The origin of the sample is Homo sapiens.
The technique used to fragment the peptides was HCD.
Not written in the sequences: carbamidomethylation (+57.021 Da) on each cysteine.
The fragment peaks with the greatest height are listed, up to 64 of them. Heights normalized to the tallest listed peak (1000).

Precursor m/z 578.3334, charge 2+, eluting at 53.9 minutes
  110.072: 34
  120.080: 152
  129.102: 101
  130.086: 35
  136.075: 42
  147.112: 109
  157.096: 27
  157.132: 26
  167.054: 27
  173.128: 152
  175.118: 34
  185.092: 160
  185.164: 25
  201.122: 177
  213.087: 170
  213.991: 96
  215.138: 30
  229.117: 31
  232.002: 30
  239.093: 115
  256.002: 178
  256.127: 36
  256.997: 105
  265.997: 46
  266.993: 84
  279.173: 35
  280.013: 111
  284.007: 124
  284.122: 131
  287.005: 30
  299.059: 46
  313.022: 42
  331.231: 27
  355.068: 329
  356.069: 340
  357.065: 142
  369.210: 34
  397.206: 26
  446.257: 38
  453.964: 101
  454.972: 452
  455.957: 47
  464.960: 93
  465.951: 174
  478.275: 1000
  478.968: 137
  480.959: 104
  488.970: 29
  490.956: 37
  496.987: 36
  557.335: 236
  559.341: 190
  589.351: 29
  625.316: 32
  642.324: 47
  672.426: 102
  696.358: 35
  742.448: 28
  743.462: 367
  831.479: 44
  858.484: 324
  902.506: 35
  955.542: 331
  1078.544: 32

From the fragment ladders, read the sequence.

The precursor, m/z 578.3334 with charge state 2+, has neutral mass 1154.652 Da.

y series (read from the C-terminus; start 19.018, water plus a proton):
y1 147.112: +128.094 = K
y3 331.231: +184.119 = maybe A + L/I; order not shown
y4 446.257: +115.026 = D
y5 559.341: +113.084 = L/I
y6 672.426: +113.085 = L/I
y7 743.462: +71.036 = A
y8 858.484: +115.022 = D
y9 955.542: +97.058 = P
Mass difference, last y ion to MH+: 200.12 = maybe L/I + S, or T + V; order not shown

The steps fix {200.12}PDALLD{184.119}K, where a mass stands for residues that they leave open. I and L are not distinguished.

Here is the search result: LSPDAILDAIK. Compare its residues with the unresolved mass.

- LS: calculated 200.116, observed 200.12
- AI: calculated 184.121, observed 184.119
Peptide mass: 1154.655 Da (calculated).

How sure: near certain, 99%
Ion assignments: 129.102: y1-H2O+; 130.086: y1-NH3+; 147.112: y1+; 173.128: a2+; 201.122: b2+; 284.122: int PDA; 331.231: y3+; 397.206: int PDAI; 446.257: y4+; 478.275: y9++; 559.341: y5+; 625.316: int PDAILD; 672.426: y6+; 743.462: y7+; 858.484: y8+; 955.542: y9+